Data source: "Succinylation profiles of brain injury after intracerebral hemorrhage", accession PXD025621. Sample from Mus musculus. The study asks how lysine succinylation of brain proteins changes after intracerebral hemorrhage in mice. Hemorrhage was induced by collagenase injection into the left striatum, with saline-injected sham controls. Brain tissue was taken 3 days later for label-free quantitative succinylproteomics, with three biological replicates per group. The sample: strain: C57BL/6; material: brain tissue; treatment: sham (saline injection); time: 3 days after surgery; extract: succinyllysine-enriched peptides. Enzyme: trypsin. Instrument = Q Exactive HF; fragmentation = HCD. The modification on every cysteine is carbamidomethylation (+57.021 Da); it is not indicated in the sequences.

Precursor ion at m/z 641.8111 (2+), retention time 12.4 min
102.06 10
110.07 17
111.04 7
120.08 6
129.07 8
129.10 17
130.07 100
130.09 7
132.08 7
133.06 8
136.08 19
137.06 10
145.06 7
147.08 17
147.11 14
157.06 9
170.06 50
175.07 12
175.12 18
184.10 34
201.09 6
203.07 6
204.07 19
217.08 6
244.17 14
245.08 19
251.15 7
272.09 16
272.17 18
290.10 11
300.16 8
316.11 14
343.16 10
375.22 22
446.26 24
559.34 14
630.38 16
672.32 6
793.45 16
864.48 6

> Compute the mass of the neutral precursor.
Taking the proton mass 1.00728 off the m/z and then multiplying by 2 gives 1281.608 Da.

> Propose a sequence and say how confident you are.
SSDEAYAIAK(+100.02)K (confidence 99%)

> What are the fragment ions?
102.06: Imm-E, 129.10: y1-H2O, 130.09: y1-NH3, 136.08: Imm-Y, 147.08: a2, 147.11: y1, 157.06: b2-H2O, 175.07: b2, 272.09: b3-H2O, 290.10: b3, 316.11: int(DEA), 375.22: y2, 446.26: y3, 559.34: y4, 630.38: y5, 793.45: y6, 864.48: y7

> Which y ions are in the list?
y1, y2, y3, y4, y5, y6 and y7.